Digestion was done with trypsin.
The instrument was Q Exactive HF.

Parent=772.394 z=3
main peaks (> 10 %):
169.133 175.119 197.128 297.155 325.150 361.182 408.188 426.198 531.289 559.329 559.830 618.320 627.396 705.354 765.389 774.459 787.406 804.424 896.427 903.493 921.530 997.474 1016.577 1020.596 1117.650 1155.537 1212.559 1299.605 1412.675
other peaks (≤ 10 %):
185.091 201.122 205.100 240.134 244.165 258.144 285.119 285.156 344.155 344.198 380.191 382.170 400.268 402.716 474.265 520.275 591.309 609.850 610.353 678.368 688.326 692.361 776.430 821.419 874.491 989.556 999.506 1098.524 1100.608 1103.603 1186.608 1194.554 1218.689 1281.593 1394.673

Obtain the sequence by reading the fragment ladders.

Precursor (3+) at m/z 772.394: neutral mass 2314.160 Da.

From the C-terminus, the y series, with water plus one proton (19.018) as its origin:
y1 175.119: +156.101 = R
y(n) 361.182: +186.063 = a gap that fits W, or A + D, or E + G (order open)
y(n) 474.265: +113.083 = L/I
y(n) 531.289: +57.024 = G
y(n) 618.320: +87.031 = S
y(n) 765.389: +147.069 = F
y(n) 896.427: +131.038 = M
y(n) 997.474: +101.047 = T
y(n) 1098.524: +101.050 = T
y(n) 1155.537: +57.013 = G
y(n) 1212.559: +57.022 = G
y(n) 1299.605: +87.046 = S
y(n) 1412.675: +113.070 = L/I
Difference between MH+ and the last y ion: 902.49 = a stretch that the mass alone does not identify

Reading the b ions from the N-terminus, with a proton (1.007) as the start:
b(n) 520.275: +519.268 = a stretch that the mass alone does not identify
b(n) 591.309: +71.034 = A
b(n) 705.354: +114.045 = N
b(n) 804.424: +99.070 = V
b(n) 903.493: +99.069 = V
b(n) 1016.577: +113.084 = L/I
b(n) 1103.603: +87.026 = S

These steps get as far as [519.268 Da]ANVVLSGGTTMFSGL[186.063 Da]R, leaving the gaps open. L stands for leucine or isoleucine, which have the same mass.

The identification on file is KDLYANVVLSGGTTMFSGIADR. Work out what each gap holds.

The gap of 519.268 is KDLY, calculated 519.269.
The gap of 186.063 is AD, calculated 186.064.
The whole peptide comes to 2314.163 Da, against 2314.160 measured.

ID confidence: 99%
Assigned peaks: 175.12 is y1; 361.18 is y3; 474.27 is y4; 531.29 is y5; 618.32 is y6; 765.39 is y7; 896.43 is y8; 997.47 is y9; 1098.52 is y10; 1155.54 is y11; 1212.56 is y12; 1299.61 is y13; 1412.68 is y14; 520.28 is b4; 591.31 is b5; 705.35 is b6; 804.42 is b7; 402.72 is b7++; 903.49 is b8; 1016.58 is b9; 1103.60 is b10; 344.16 is y3-NH3; 1194.55 is y12-H2O; 1281.59 is y13-H2O; 1394.67 is y14-H2O; 688.33 is b6-NH3; 787.41 is b7-NH3; 776.43 is a7; 201.12 is int LS; 240.13 is int LSG-H2O; 258.14 is int LSG; 285.16 is int ANV